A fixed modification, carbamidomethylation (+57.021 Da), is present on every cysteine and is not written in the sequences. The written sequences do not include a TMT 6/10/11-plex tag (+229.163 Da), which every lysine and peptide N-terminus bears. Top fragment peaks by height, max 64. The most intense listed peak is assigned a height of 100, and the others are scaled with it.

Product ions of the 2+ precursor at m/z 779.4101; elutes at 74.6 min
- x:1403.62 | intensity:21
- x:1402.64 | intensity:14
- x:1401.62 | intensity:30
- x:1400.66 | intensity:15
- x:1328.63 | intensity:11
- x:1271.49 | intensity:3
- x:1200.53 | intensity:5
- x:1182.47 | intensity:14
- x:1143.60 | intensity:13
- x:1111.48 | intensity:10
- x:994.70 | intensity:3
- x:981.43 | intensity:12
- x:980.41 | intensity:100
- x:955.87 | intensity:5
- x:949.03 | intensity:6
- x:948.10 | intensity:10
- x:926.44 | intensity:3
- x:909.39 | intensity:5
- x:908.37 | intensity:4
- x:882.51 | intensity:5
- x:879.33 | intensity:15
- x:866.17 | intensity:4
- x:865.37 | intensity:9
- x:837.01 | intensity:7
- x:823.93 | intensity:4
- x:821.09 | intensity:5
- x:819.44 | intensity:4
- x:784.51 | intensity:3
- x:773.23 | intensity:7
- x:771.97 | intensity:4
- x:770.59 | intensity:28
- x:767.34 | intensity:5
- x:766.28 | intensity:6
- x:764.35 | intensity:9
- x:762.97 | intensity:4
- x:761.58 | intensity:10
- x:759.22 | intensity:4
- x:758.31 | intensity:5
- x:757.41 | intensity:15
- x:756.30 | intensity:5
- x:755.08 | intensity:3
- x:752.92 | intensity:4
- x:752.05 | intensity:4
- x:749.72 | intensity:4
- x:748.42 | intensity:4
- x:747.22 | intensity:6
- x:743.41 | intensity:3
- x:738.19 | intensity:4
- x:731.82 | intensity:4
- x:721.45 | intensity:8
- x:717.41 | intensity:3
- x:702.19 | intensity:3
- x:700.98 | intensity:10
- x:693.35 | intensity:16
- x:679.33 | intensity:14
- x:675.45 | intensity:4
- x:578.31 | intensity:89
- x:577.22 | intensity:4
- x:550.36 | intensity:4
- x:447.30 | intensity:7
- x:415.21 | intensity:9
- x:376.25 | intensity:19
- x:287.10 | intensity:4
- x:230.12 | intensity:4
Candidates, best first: {"GQYTWDMAK": "99%"}
Mods: only the fixed ones; Formula: C65[13C]8H110N14[15N]2O19S; Calculated monoisotopic mass: 1556.8063 Da; Mass error: -0.4 ppm; Share of listed intensity explained: 52%; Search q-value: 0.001; Neutral mass: 1556.806 Da; Cleavage: one end was not made by the enzyme; Residues whose order the peaks leave open: Y3-T4, D6-M7
Annotated peaks: 376.25 -> y1, 447.30 -> y2, 693.35 -> y4, 879.33 -> y5, 1143.60 -> y7, 287.10 -> b1, 415.21 -> b2, 679.33 -> b4, 865.37 -> b5, 1111.48 -> b7, 1182.47 -> b8, 675.45 -> y4-H2O, 550.36 -> a3, 578.31 -> y3 or b3, 980.41 -> y6 or b6, 770.59 -> parent-H2O^2

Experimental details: The sample originates from Homo sapiens. Protease for the digest: trypsin. Instrument: Orbitrap Fusion (fragmentation by CID). Fragment masses are of low resolution, good to about 0.5 m/z.